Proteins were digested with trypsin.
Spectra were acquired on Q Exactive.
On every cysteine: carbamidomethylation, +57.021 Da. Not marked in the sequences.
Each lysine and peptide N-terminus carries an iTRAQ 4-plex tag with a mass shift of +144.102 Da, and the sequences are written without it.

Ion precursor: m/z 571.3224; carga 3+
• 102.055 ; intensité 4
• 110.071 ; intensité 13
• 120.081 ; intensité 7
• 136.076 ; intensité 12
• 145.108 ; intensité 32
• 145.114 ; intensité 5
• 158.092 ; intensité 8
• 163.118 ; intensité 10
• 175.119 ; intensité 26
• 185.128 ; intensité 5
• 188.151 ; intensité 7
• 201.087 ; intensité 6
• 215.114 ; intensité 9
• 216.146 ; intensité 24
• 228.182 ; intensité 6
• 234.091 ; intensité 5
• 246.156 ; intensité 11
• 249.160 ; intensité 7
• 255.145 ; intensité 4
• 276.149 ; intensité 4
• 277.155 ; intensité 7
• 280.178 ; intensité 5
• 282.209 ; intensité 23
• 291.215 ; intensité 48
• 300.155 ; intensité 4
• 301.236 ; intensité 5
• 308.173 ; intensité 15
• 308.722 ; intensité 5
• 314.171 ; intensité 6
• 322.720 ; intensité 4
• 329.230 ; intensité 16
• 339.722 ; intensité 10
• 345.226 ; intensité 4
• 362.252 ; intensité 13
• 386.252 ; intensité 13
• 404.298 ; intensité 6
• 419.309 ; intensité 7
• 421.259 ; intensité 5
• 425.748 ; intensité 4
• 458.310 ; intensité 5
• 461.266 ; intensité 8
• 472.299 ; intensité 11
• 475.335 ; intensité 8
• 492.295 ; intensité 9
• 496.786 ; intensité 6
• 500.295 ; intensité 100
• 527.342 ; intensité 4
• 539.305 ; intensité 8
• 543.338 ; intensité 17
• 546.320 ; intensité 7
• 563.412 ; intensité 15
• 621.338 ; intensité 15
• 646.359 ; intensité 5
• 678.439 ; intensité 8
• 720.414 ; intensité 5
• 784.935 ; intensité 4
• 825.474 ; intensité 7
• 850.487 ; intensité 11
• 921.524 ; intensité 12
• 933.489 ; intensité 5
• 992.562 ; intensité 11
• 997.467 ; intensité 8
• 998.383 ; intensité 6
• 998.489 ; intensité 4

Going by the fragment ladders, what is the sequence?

Given a precursor m/z of 571.3224 and a charge of 3+, the neutral mass equals 1710.945 Da.

y series from the C-terminal end, starting value H2O + H+ (19.018):
y1 291.215: +272.197 = K(+144.10)
y2 563.412: +272.197 = K(+144.10)
y3 678.439: +115.027 = D
y5 850.487: +172.048 = a gap that fits D + G (order open)
y6 921.524: +71.037 = A
y7 992.562: +71.038 = A
Between the last y ion and the whole peptide (MH+): 719.39 = a gap, left open

b fragments, read from the N-terminus, starting with one proton (1.007):
b1 308.173: +307.166 = Y with the terminal +144.10
b2 421.259: +113.086 = L/I
b3 492.295: +71.036 = A
b4 621.338: +129.043 = E

The complement of y 992.562 lies 99.06 from b 621.338: V

Partial sequence: YLAEVAA<172.048>DKK. Each L may be isoleucine.

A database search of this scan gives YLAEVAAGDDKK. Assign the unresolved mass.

GD weighs 172.048, for the gap of 172.048.
The whole peptide comes to 1710.952 Da, against 1710.945 measured.

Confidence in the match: confident
Interpreted peaks: 102.055 is imm. E; 136.076 is imm. Y; 145.108 is whole tag; 280.178 is a1; 282.209 is y2^2+; 291.215 is y1; 300.155 is int AEV; 308.173 is b1; 314.171 is int LAE; 339.722 is y3^2+; 421.259 is b2; 425.748 is y5^2+; 461.266 is y6^2+; 492.295 is b3; 496.786 is y7^2+; 546.320 is y8^2+; 563.412 is y2; 621.338 is b4; 646.359 is y10^2+; 678.439 is y3; 850.487 is y5; 921.524 is y6; 992.562 is y7